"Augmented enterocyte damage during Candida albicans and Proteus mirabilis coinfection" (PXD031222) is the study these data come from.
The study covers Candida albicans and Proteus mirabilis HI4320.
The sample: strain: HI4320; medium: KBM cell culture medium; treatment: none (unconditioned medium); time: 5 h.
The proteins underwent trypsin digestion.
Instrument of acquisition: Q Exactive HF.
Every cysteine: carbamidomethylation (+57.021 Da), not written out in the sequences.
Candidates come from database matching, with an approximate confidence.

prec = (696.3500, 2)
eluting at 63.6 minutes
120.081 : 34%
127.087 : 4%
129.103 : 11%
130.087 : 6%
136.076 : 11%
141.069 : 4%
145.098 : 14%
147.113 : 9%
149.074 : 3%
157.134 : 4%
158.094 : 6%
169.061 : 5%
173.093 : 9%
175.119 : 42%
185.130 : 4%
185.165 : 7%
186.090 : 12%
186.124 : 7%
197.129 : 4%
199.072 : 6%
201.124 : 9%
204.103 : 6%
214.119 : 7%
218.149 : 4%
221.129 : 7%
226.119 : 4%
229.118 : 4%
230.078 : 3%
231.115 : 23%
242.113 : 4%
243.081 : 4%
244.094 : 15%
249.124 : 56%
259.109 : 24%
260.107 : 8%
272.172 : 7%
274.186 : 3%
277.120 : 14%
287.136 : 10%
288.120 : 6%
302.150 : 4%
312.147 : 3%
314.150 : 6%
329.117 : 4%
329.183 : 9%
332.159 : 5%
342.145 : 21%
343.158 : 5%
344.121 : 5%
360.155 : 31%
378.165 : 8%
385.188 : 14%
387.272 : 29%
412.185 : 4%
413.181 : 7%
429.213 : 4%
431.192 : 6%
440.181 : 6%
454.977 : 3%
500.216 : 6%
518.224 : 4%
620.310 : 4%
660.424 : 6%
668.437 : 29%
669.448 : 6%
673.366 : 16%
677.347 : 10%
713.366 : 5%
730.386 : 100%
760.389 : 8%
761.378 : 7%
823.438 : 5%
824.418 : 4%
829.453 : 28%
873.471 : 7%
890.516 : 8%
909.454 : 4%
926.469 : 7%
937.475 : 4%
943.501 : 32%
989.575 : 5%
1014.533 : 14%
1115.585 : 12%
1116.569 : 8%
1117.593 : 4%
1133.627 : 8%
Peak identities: {"730.386": "y7", "249.124": "a2", "175.119": "y1", "120.081": "Imm-F", "943.501": "y9", "360.155": "b3-18", "387.272": "y3", "829.453": "y8", "259.109": "b2-18", "673.366": "y6", "145.098": "TA-28 internal", "277.120": "b2", "1014.533": "y10", "186.090": "AN internal", "1115.585": "y11", "287.136": "TAN internal", "201.124": "DL-28 internal", "173.093": "TA internal", "378.165": "b3", "214.119": "NV internal", "926.469": "y9-17", "186.124": "NV-28 internal", "158.094": "y1-17", "431.192": "b4-18", "713.366": "y7-17", "344.121": "GGND internal", "229.118": "DL internal", "274.186": "y2", "230.078": "ND internal"}
Proposed peptide: EFTANVGGNDLVR
Assignment confidence: 0.99
Chemical formula: C59H94N18O21
Theoretical neutral mass: 1390.6841 Da
Share of listed intensity explained: 58%
Protein: YjjI family glycine radical enzyme (PMI2509, B4EWX7)
Residues: 447-459